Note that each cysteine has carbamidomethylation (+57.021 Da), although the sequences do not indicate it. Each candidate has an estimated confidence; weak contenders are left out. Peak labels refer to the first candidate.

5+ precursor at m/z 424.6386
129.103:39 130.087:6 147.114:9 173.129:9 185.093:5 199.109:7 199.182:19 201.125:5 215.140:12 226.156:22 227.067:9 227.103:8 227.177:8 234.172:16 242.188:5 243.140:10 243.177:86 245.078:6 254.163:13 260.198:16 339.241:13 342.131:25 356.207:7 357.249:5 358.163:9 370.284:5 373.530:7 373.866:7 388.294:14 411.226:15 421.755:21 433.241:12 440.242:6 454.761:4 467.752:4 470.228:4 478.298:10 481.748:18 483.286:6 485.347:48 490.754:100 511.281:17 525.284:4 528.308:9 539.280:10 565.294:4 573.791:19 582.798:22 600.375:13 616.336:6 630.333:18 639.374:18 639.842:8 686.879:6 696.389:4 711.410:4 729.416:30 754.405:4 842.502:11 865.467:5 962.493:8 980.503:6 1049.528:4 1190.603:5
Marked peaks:
147.114,y1
260.198,y2
388.294,y3
485.347,y4
243.177,y4++
600.375,y5
729.416,y6
842.502,y7
421.755,y7++
478.298,y8++
254.163,b2
440.242,b3
511.281,b4
639.374,b5
865.467,b7
433.241,b7++
980.503,b8
490.754,b8++
539.280,b9++
582.798,b10++
129.103,y1-H2O
130.087,y1-NH3
242.188,y2-H2O
370.284,y3-H2O
711.410,y6-H2O
356.207,y6-H2O++
962.493,b8-H2O
481.748,b8-H2O++
573.791,b10-H2O++
630.333,b11-H2O++
686.879,b12-H2O++
483.286,a4
173.129,int(SL-CO)
185.093,int(PS)
199.109,int(PE-CO)
199.182,int(LL-CO)
201.125,int(SL)
226.156,int(KP)
227.067,int(ED-H2O)
227.103,int(PE)
227.177,int(LL)
245.078,int(ED)
339.241,int(PKI)
342.131,int(PED)
358.163,int(LED)
470.228,int(KPED)
Putative IDs:
- RPWAKPEDPSLLEDPKIK (prob. 99%)
Modified residues: none
Formula: C97H155N25O28
Calculated mass: 2118.1473 Da
Matched intensity: 86%
Bond coverage: 15 of 17
Neutral mass: 2118.157 Da
Residues whose order the peaks leave open: R1-P2, P6-E7

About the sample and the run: The origin of the sample is Homo sapiens. Dissociation method: HCD.